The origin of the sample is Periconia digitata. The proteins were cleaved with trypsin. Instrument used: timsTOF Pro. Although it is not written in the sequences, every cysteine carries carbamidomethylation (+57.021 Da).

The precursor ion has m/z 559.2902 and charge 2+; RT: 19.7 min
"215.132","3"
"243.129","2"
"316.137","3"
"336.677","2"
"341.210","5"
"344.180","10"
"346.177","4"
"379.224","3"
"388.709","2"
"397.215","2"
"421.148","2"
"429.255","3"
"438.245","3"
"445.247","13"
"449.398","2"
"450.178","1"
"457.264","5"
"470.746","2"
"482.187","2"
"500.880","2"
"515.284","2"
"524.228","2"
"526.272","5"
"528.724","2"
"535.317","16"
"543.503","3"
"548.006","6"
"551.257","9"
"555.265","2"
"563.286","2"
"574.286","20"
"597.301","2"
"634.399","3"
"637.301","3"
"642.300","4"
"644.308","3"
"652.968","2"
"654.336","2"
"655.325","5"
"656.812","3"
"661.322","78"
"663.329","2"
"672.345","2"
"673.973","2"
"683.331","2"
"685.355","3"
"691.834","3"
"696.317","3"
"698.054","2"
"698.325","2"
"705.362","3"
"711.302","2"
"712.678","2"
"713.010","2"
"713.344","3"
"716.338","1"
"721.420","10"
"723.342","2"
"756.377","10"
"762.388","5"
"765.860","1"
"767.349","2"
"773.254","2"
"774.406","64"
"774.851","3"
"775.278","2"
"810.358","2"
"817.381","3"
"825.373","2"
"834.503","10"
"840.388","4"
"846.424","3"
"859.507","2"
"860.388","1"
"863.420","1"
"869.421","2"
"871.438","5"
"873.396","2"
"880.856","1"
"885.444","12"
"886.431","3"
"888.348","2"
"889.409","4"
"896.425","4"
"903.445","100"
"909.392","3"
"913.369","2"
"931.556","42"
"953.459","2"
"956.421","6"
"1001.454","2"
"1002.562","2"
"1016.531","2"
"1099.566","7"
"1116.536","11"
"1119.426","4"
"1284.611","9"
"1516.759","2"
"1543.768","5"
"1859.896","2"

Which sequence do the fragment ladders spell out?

The precursor at m/z 559.2902, charge 2+, has a neutral mass of 1116.566 Da.

Here is the y series, read from the C-terminus and starting from water plus a proton (19.018):
y 346.177: +327.159 = a gap, left open
y 445.247: +99.070 = V
y 574.286: +129.039 = E
y 661.322: +87.036 = S
y 774.406: +113.084 = L/I
y 903.445: +129.039 = E
y 1016.531: +113.086 = L/I
Delta (MH+ - last y): 101.04 = T

Starting from a proton (1.007), the b series reads from the N-terminus:
b 344.180: +343.173 = a gap, left open
b 457.264: +113.084 = L/I

The steps fix TLELSEV[327.159], where a mass stands for residues that they leave open. Mass does not tell L from I, so L stands for either.

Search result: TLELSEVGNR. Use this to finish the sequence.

- GNR: calculated 327.166, observed 327.159
Its calculated mass is 1116.578 Da, and the precursor gives 1116.566.

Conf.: 0.99
Peak identities: y_3 at 346.177, y_4 at 445.247, y_5 at 574.286, y_6 at 661.322, y_7 at 774.406, y_8 at 903.445, y_9 at 1016.531, b_3 at 344.180, b_4 at 457.264, y_8-18 at 885.444, y_8-17 at 886.431, b_6-18 at 655.325